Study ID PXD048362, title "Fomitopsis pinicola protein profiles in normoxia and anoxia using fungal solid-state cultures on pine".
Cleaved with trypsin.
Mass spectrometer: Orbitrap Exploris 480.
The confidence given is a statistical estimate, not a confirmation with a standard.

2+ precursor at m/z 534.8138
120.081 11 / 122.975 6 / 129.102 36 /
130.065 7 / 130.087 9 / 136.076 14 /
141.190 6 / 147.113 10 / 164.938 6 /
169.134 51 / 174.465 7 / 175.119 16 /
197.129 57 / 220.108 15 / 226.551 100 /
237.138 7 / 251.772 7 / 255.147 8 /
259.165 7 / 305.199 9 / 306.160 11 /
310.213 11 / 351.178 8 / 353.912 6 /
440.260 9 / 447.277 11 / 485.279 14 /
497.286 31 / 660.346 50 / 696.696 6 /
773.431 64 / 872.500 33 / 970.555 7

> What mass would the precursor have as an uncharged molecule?
Using (m/z − 1.00728) × 2, the mass is 1067.613 Da.

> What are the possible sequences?
1) VPVLYGPAPR [0.99]

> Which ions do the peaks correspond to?
imm. Y	136.076
a2+	169.134
y1+	175.119
b2+	197.129
y2-NH3+	255.147
internal-PVL	310.213
y4+	440.260
y9++	485.279
y5+	497.286
y6+	660.346
y7+	773.431
y8+	872.500

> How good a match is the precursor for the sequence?
Referenced to the computed m/z of 534.8137, the error is +0.3 ppm.